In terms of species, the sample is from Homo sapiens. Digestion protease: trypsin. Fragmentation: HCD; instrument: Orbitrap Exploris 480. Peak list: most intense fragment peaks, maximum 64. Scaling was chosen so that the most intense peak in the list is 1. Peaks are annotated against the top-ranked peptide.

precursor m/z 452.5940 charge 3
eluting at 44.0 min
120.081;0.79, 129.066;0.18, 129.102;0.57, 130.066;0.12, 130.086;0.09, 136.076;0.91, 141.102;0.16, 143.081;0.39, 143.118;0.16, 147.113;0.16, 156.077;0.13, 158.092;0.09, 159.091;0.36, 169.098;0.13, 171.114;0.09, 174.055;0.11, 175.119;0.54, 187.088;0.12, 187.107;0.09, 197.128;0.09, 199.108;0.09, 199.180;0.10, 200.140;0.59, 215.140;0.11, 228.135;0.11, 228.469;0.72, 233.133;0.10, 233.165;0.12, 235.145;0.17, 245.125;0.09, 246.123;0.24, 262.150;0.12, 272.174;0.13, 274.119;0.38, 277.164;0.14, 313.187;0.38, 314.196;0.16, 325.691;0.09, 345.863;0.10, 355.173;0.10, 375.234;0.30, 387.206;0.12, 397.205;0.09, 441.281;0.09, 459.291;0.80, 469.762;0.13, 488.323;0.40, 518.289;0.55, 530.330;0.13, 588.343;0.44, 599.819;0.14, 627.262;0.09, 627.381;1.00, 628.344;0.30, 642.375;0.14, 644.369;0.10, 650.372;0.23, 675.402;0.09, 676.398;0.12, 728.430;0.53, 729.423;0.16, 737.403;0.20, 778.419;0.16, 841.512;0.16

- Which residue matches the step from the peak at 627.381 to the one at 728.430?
  The distance between the peaks is 101.049, which fits the residue mass of threonine (T), 101.048.

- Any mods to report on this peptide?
  Negative.

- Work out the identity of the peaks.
  147.113 is y1 | 459.291 is y4 | 530.330 is y5 | 627.381 is y6 | 314.196 is y6++ | 728.430 is y7 | 841.512 is y8 | 143.081 is b2 | 628.344 is b6 | 129.102 is y1-H2O | 130.086 is y1-NH3 | 441.281 is y4-H2O | 313.187 is internal-PSK | 159.091 is imm. W

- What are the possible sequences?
    AAVSWLTPAPSKK | near certain

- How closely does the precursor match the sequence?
  Computed m/z 452.5942, giving -0.5 ppm error.

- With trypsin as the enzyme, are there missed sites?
  1 missed: after K12.